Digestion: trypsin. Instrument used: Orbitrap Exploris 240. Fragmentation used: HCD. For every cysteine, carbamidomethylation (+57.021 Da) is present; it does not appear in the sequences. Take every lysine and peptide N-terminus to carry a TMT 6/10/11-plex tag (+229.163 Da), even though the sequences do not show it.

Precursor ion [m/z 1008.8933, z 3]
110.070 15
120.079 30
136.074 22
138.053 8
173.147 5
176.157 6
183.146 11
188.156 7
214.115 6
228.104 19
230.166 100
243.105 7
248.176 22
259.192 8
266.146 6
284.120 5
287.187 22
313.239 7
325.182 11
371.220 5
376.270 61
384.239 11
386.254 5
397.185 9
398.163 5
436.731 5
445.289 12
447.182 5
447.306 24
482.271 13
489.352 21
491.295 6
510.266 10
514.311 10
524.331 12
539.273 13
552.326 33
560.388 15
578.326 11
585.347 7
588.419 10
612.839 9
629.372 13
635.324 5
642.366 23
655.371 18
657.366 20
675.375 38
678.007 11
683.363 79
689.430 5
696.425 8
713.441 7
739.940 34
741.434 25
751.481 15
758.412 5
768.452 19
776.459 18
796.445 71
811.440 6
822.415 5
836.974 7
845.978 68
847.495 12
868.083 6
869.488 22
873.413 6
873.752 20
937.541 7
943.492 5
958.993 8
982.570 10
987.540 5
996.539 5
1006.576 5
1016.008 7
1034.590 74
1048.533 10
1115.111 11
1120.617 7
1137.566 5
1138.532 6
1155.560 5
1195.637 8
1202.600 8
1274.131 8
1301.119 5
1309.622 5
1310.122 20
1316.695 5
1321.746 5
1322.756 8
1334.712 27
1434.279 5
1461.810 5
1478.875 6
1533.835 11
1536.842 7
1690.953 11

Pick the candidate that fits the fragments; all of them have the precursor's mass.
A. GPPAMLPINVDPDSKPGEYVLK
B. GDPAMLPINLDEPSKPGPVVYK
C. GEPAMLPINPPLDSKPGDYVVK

Final answer: A, GPPAMLPINVDPDSKPGEYVLK.

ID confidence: very strong
Fragment assignments: 230.166 -> intact tag, 683.363 -> b5, 1034.590 -> y7, 796.445 -> b6, 845.978 -> y11²⁺, 376.270 -> y1, 739.940 -> y9²⁺, 552.326 -> b4, 1334.712 -> b11, 287.187 -> b1, 136.074 -> imm. Y, 489.352 -> y2, 657.366 -> internal PDSK, 768.452 -> a6, 655.371 -> a5, 751.481 -> y4, 539.273 -> internal PINVD, 524.331 -> a4, 445.289 -> internal SK, 1115.111 -> y16²⁺, 325.182 -> internal PIN, 1690.953 -> y11, 384.239 -> b2, 588.419 -> y3, 510.266 -> internal PPAML, 397.185 -> internal PPAM, 259.192 -> a1, 696.425 -> y8²⁺, 1120.617 -> b9, 836.974 -> y11-H2O²⁺, 937.541 -> y6, 1478.875 -> y9, 811.440 -> internal PDSKPG, 266.146 -> internal PPA, 214.115 -> internal NV, 447.182 -> internal PGEY, 1316.695 -> b21-NH3²⁺, 1006.576 -> b8, 284.120 -> internal PGE